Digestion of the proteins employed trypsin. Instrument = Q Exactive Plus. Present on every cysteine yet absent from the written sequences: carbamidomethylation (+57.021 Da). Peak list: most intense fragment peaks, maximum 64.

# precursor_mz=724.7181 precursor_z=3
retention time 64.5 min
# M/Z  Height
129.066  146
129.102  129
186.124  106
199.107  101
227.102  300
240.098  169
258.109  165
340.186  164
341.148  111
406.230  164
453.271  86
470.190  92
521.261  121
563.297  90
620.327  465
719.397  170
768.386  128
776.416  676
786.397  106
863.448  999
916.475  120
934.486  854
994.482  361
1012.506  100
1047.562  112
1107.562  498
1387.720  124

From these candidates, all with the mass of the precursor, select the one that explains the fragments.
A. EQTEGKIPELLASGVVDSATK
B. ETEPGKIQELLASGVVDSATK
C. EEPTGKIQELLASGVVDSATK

It's A: EQTEGKIPELLASGVVDSATK. Totals of matched b and y ions: 12 for A, 10 for B and 10 for C.

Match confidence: confident
Marked peaks: 863.45 = y9 | 934.49 = y10 | 776.42 = y8 | 1107.56 = b10-H2O | 620.33 = y6 | 994.48 = b9-H2O | 227.10 = int(PE) | 719.40 = y7 | 240.10 = b2-H2O | 258.11 = b2 | 340.19 = int(IPE) | 406.23 = y4 | 129.10 = y1-H2O | 768.39 = b7-H2O | 521.26 = y5 | 916.48 = y10-H2O | 1047.56 = y11 | 341.15 = b3-H2O | 786.40 = b7 | 186.12 = int(GK) | 199.11 = int(PE-CO) | 1012.51 = b9 | 470.19 = b4-H2O | 563.30 = b10²⁺ | 453.27 = int(IPEL)